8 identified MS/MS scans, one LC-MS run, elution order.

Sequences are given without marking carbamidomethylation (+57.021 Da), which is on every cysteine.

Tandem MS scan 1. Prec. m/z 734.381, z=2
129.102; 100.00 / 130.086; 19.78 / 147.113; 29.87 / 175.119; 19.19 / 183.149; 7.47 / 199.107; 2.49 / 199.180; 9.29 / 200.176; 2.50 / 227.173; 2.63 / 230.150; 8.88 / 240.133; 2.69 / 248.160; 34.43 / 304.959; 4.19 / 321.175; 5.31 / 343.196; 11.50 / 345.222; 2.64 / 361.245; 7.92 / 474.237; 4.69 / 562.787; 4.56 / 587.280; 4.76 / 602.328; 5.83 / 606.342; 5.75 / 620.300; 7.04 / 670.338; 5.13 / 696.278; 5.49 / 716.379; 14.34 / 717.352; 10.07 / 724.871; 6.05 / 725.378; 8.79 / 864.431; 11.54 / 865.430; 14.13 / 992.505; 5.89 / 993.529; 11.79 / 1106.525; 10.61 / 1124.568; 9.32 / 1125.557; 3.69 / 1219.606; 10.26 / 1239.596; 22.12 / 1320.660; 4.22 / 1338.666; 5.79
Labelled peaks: [(147.11, "y1+"), (248.16, "y2+"), (361.25, "y3+"), (606.34, "y6+"), (864.43, "y8+"), (343.20, "b3+"), (474.24, "b4+"), (602.33, "b5+"), (129.10, "y1-H2O+"), (130.09, "y1-NH3+"), (230.15, "y2-H2O+"), (1106.53, "y10-NH3+"), (200.18, "a2+"), (724.87, "precursor-NH3++"), (725.38, "precursor-NH3++ iso1"), (865.43, "y8+ iso1")]
Proposed peptide: KVDMKEESSALTK selected as M+2
P(correct): 0.99

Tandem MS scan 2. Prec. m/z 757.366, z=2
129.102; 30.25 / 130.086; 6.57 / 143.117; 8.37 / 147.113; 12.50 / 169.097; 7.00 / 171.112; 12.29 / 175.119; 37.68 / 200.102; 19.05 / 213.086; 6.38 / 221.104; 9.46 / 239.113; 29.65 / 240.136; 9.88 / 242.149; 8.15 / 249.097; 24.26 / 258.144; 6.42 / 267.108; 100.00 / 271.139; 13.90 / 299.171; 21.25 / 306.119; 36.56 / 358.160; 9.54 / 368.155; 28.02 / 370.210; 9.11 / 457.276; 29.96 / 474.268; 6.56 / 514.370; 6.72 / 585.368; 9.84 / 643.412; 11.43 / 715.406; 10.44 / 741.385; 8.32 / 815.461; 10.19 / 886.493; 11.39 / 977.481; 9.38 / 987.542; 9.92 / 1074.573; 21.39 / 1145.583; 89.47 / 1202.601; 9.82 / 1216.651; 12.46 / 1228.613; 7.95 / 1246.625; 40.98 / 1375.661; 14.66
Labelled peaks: [(175.12, "y1+"), (474.27, "y4+"), (977.48, "y9+"), (1145.58, "y11+"), (1246.63, "y12+"), (1375.66, "y13+"), (267.11, "b2+"), (368.16, "b3+"), (1228.61, "y12-H2O+"), (249.10, "b2-H2O+"), (239.11, "a2+"), (169.10, "internal PA")]
Proposed peptide: HETPASSVTEALDR selected as M+1
P(correct): 0.90

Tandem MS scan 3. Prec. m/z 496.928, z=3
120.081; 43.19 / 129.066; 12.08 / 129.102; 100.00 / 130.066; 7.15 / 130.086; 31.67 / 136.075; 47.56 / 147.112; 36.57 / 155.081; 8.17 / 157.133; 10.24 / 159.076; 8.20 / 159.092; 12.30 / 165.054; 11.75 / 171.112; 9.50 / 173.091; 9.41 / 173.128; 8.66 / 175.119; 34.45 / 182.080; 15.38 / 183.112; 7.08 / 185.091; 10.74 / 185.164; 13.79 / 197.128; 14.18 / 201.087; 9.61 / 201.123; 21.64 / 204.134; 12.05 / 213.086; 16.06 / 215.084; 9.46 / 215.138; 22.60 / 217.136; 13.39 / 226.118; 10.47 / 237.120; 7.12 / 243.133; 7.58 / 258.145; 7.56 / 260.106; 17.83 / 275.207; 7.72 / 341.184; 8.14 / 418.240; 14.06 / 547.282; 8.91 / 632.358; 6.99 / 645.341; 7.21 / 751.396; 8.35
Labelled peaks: [(147.11, "y1+"), (275.21, "y2+"), (632.36, "y5+"), (645.34, "y10++"), (129.10, "y1-H2O+"), (130.09, "y1-NH3+"), (171.11, "a2+"), (159.09, "imm. W")]
Proposed peptide: TPDLDKWEDIKK selected as M+1
P(correct): 0.85

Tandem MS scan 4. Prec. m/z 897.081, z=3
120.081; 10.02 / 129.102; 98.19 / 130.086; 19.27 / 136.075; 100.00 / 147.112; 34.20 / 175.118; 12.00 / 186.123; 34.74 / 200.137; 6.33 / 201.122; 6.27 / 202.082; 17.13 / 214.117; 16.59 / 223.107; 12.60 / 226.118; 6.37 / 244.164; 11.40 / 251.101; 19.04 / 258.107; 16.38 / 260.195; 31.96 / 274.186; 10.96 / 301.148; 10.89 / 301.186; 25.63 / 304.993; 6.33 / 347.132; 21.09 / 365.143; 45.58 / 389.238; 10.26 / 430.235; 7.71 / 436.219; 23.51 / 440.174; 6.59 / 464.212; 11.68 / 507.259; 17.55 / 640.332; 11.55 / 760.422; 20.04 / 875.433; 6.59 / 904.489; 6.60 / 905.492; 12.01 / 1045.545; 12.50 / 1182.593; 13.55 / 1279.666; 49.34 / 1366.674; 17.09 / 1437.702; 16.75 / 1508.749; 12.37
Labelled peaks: [(147.11, "y1+"), (260.20, "y2+"), (389.24, "y3+"), (760.42, "y7+"), (875.43, "y8+"), (1045.55, "y10+"), (1182.59, "y11+"), (1279.67, "y12+"), (640.33, "y12++"), (1366.67, "y13+"), (1437.70, "y14+"), (1508.75, "y15+"), (251.10, "b2+"), (365.14, "b3+"), (464.21, "b4+"), (129.10, "y1-H2O+"), (130.09, "y1-NH3+"), (347.13, "b3-H2O+"), (223.11, "a2+"), (436.22, "a4+"), (186.12, "internal NV-CO"), (201.12, "internal TV"), (202.08, "internal SN"), (214.12, "internal NV"), (258.11, "internal ADA"), (301.15, "internal SNV"), (136.08, "imm. Y")]
Proposed peptide: YSNVEEADAAMAASPHAVDGNTVELK
P(correct): 0.99

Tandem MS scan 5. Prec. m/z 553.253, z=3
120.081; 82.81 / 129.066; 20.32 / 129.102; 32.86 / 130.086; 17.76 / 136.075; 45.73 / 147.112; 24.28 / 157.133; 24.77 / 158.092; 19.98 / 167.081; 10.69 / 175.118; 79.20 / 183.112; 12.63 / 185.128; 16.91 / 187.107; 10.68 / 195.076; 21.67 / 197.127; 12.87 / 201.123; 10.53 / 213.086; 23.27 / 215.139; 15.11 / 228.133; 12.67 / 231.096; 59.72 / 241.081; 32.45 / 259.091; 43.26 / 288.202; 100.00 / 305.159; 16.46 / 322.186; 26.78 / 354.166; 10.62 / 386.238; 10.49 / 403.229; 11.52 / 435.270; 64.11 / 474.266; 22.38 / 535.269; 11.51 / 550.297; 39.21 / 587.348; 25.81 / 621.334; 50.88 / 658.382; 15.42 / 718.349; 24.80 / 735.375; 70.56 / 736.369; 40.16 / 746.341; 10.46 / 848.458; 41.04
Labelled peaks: [(175.12, "y1+"), (288.20, "y2+"), (403.23, "y3+"), (474.27, "y4+"), (587.35, "y5+"), (658.38, "y6+"), (129.07, "b2+"), (158.09, "y1-NH3+"), (120.08, "imm. F"), (136.08, "imm. Y")]
Proposed peptide: AGFDSDYDQALADIR selected as M+1
P(correct): 0.99

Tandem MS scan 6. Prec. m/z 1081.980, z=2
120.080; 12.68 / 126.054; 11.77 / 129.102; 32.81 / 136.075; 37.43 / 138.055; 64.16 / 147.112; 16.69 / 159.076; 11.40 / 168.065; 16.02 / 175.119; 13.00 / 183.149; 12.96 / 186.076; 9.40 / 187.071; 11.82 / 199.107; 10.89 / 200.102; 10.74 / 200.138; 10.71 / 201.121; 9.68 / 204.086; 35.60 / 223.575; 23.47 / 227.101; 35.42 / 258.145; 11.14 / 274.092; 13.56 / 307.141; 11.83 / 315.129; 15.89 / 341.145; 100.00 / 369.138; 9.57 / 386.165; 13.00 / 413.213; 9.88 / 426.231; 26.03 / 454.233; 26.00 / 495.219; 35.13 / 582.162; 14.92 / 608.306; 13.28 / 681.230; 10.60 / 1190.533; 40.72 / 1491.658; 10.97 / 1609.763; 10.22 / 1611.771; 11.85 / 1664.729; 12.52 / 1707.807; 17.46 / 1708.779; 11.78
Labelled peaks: [(147.11, "y1+"), (413.21, "y3+"), (1190.53, "y10+"), (1664.73, "y14+"), (187.07, "b2+"), (315.13, "b3+"), (386.17, "b4+"), (129.10, "y1-H2O+"), (258.15, "y2-H2O+"), (369.14, "b4-NH3+"), (159.08, "a2+"), (136.08, "imm. Y")]
Proposed peptide: N(deam)AQAIEDMVGYAQETQHEK
P(correct): 0.85

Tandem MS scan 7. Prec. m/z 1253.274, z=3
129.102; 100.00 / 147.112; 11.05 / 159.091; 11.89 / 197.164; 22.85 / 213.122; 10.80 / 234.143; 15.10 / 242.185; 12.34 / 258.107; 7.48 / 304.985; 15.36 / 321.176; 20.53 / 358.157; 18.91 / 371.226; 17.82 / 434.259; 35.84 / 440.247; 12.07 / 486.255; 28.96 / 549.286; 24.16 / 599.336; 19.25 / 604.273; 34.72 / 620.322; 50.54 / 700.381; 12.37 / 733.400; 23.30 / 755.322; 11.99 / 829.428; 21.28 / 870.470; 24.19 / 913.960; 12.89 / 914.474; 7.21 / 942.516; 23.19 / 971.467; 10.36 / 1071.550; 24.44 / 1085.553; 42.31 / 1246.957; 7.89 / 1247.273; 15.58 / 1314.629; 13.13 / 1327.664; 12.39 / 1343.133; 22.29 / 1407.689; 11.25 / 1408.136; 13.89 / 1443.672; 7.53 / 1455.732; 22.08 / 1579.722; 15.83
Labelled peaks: [(147.11, "y1+"), (234.14, "y2+"), (321.18, "y3+"), (434.26, "y4+"), (549.29, "y5+"), (620.32, "y6+"), (733.40, "y7+"), (870.47, "y8+"), (1085.55, "y10+"), (1455.73, "y13+"), (913.96, "y16++"), (971.47, "y17++"), (1314.63, "y22++"), (1343.13, "y23++"), (242.19, "b2+"), (371.23, "b3+"), (486.26, "b4+"), (599.34, "b5+"), (700.38, "b6+"), (829.43, "b7+"), (942.52, "b8+"), (1071.55, "b9+"), (1443.67, "b12+"), (129.10, "y1-H2O+"), (258.11, "internal EQ"), (358.16, "internal IED"), (159.09, "imm. W")]
Proposed peptide: KIEDLTELEGWEELEDNEKEQISQHIADLSSK selected as M+2
P(correct): 0.99

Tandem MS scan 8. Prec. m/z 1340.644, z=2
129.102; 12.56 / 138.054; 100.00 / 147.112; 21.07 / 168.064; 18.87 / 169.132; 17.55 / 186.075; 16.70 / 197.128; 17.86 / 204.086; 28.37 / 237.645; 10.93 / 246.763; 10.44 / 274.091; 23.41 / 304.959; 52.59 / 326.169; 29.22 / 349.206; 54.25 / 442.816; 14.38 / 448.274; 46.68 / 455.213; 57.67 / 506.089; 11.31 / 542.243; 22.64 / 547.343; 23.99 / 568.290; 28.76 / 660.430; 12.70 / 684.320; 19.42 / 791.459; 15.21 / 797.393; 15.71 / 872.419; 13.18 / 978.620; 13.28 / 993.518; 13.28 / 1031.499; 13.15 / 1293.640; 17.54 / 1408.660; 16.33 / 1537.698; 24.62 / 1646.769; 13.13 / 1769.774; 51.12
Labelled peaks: [(147.11, "y1+"), (349.21, "y3+"), (448.27, "y4+"), (547.34, "y5+"), (660.43, "y6+"), (791.46, "y7+"), (993.52, "y9+"), (1293.64, "y12+"), (1408.66, "y13+"), (1537.70, "y14+"), (1769.77, "y16+"), (684.32, "b7+"), (797.39, "b8+"), (129.10, "y1-H2O+"), (326.17, "internal PVE"), (455.21, "internal PVEE")]
Proposed peptide: AASPVEELLTMEDEGNSDMLVVTTK selected as M+1
P(correct): 0.90

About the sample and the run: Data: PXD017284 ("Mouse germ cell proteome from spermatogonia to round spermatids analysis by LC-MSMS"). This one is from Mus musculus. The sample: material: male germ cells; fraction: fraction 1. The digest was prepared with trypsin. MS2 spectra: HCD, acquired on Q Exactive HF.